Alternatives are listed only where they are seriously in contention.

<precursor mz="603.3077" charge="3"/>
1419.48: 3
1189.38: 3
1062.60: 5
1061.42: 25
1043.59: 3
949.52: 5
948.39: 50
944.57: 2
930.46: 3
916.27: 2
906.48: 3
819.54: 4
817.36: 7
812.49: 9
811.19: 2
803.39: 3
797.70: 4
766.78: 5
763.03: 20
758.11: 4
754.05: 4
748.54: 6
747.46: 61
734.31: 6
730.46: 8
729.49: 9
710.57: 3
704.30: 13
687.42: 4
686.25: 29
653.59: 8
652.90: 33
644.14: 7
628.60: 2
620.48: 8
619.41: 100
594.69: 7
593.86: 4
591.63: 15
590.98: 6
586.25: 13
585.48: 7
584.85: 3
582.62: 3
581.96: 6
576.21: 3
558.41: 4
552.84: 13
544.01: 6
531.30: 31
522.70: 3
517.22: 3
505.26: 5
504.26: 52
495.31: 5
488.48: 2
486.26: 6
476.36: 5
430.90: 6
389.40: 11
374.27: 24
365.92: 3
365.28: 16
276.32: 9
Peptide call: LAVGYSLDELQN[+0.9840]DITR
Confidence in the match: 75%
Runners-up: something unlisted (prob. 25%)
Matched peaks:
1419.48: 3 (?)
1189.38: 3 (?)
1062.60: 5 (b10 iso1)
1061.42: 25 (b10)
1043.59: 3 (b10-H2O)
949.52: 5 (b9 iso1)
948.39: 50 (b9)
944.57: 2 (?)
930.46: 3 (b9-H2O)
916.27: 2 (?)
906.48: 3 (?)
819.54: 4 (b8)
817.36: 7 (?)
812.49: 9 (y14^2)
811.19: 2 (?)
803.39: 3 (?)
797.70: 4 (?)
766.78: 5 (?)
763.03: 20 (y13^2)
758.11: 4 (?)
754.05: 4 (?)
748.54: 6 (y6 iso1)
747.46: 61 (y6)
734.31: 6 (y12^2)
730.46: 8 (?)
729.49: 9 (y6-H2O)
710.57: 3 (b13^2)
704.30: 13 (b7)
687.42: 4 (b7-H2O iso1)
686.25: 29 (b7-H2O)
653.59: 8 (?)
652.90: 33 (y11^2 or b12^2)
644.14: 7 (?)
628.60: 2 (?)
620.48: 8 (y5 iso1)
619.41: 100 (y5)
594.69: 7 (?)
593.86: 4 (?)
591.63: 15 (b6)
590.98: 6 (?)
586.25: 13 (b11-H2O^2)
585.48: 7 (?)
584.85: 3 (?)
582.62: 3 (?)
581.96: 6 (?)
576.21: 3 (?)
558.41: 4 (?)
552.84: 13 (y9^2)
544.01: 6 (?)
531.30: 31 (b10^2)
522.70: 3 (?)
517.22: 3 (?)
505.26: 5 (?)
504.26: 52 (y4 or b5)
495.31: 5 (y8^2)
488.48: 2 (?)
486.26: 6 (?)
476.36: 5 (?)
430.90: 6 (y7^2)
389.40: 11 (y3)
374.27: 24 (y6^2)
365.92: 3 (?)
365.28: 16 (?)
276.32: 9 (y2)

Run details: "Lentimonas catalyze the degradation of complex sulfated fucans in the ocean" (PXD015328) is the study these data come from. The study examines how the marine verrucomicrobium Lentimonas sp. CC4 degrades complex sulfated fucans from brown algae using a large plasmid carrying many glycoside hydrolases and sulfatases. Proteomes were compared across cultures grown in minimal medium on different carbon sources (iota-carrageenan, galactose, fucose, and sulfated fucans from two algae), in triplicate. Sample details: organism: Lentimonas sp; material: cells; extract: soluble proteins, in-gel tryptic digest. Cleavage enzyme: trypsin. Spectra were recorded on LTQ Orbitrap using CID fragmentation. Fragment tolerance: 0.5 m/z.